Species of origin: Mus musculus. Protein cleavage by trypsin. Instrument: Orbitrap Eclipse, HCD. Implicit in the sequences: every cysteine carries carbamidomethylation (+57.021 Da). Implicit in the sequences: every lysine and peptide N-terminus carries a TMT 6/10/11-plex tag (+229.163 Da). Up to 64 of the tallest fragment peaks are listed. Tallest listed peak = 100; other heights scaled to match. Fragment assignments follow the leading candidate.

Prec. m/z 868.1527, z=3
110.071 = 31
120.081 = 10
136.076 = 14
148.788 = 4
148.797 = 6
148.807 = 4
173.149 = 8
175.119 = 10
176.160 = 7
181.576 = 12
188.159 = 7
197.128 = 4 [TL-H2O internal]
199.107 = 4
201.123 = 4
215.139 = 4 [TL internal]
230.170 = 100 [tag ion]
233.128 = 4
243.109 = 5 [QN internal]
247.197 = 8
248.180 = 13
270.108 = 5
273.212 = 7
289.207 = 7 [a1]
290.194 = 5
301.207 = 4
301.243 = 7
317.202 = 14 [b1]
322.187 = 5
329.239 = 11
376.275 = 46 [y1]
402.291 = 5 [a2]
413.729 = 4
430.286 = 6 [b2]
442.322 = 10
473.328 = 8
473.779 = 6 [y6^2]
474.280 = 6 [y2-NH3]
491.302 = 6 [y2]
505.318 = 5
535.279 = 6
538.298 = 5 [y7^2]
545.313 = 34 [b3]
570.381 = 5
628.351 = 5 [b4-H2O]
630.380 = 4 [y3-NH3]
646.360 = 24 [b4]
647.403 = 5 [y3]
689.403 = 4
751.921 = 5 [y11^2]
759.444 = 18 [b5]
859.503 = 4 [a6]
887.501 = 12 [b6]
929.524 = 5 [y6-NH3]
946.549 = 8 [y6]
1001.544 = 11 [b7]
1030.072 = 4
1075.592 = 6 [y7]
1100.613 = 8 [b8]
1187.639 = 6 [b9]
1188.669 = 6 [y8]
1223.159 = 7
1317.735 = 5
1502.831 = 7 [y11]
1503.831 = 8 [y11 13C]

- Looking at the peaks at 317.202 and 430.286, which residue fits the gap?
  For a gap of 113.084, the match is leucine or isoleucine (L/I), with residue mass 113.084.

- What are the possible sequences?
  {"SLDTLQNVSVQLEGLERDK": 0.99}

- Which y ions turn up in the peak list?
  y1, y2, y3, y6, y7, y8 and y11.

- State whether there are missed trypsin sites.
  Yes; the enzyme missed 1, after R17.